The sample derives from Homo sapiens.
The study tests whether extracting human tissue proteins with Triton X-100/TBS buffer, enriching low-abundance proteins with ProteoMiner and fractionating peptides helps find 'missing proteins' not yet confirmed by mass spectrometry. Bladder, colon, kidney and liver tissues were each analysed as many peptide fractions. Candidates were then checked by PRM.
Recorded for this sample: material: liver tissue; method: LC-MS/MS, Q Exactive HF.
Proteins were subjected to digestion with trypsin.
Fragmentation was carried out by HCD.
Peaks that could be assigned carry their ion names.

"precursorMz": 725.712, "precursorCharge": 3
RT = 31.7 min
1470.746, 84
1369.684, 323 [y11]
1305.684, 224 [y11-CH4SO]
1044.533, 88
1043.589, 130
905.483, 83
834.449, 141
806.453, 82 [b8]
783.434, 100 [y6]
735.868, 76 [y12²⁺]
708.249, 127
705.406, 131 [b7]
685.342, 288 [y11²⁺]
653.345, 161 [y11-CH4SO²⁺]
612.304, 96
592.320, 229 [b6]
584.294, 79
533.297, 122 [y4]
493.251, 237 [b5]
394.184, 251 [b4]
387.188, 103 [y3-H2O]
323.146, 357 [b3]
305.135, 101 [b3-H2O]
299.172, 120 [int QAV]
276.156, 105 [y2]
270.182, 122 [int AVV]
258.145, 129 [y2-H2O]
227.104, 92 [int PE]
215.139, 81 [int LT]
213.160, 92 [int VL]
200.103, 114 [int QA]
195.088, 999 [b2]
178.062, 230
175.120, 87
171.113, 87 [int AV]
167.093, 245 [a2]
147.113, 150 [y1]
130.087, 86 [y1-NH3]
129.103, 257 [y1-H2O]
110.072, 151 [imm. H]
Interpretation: GHQAVVLTPEVNM(ox)HIKEEK
How sure: 0.99
Chemical formula: C94H155N27O30S | Calculated monoisotopic mass: 2174.1154 Da | Bonds covered: 11 of 18 | Source protein: UDP-glucuronosyltransferase 1A4 (UGT1A4, P22310) | Organism: Homo sapiens | Measured neutral mass: 2174.114 Da | Stretches of unproven order: G1-H2, P9-M13, H14-I15, K16-E17